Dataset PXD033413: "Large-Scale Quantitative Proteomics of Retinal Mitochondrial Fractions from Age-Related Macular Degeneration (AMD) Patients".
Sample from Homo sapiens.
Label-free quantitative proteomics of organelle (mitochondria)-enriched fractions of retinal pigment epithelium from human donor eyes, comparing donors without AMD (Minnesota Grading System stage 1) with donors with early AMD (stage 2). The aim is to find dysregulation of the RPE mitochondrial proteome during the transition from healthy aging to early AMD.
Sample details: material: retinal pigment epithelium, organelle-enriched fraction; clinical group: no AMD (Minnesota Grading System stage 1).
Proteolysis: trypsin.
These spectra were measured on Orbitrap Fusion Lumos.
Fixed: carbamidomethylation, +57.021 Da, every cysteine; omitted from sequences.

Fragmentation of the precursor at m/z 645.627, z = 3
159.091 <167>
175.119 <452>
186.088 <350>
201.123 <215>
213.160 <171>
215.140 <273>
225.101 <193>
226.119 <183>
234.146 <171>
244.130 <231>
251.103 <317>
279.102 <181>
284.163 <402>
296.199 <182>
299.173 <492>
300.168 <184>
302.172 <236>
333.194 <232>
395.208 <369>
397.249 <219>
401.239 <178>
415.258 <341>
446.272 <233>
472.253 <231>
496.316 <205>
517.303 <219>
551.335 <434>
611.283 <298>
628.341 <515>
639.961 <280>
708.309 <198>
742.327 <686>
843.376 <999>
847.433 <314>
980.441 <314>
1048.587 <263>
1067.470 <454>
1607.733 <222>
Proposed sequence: KDYINAYSHTMSEYGR (prob. 0.99)
Modifications: none
Molecular formula: C84H123N23O28S
Matched intensity: 43%
Bond coverage: 9 of 15
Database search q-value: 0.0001
Protein: Syntaxin-18 (STX18, Q9P2W9)
Protein positions: 72-87
Precursor neutral mass: 1933.859 Da
Order taken from the database: K1-D2, Y3-I4, N5-Y7, S12-E13, Y14-G15
Explained peaks: 175.119 [y1]; 226.119 [b2-H2O]; 244.130 [b2]; 299.173 [int INA]; 395.208 [y3]; 611.283 [y5]; 639.961 [precursor-NH3^3]; 708.309 [y12^2]; 742.327 [y6]; 843.376 [y7]; 980.441 [y8]; 1067.470 [y9]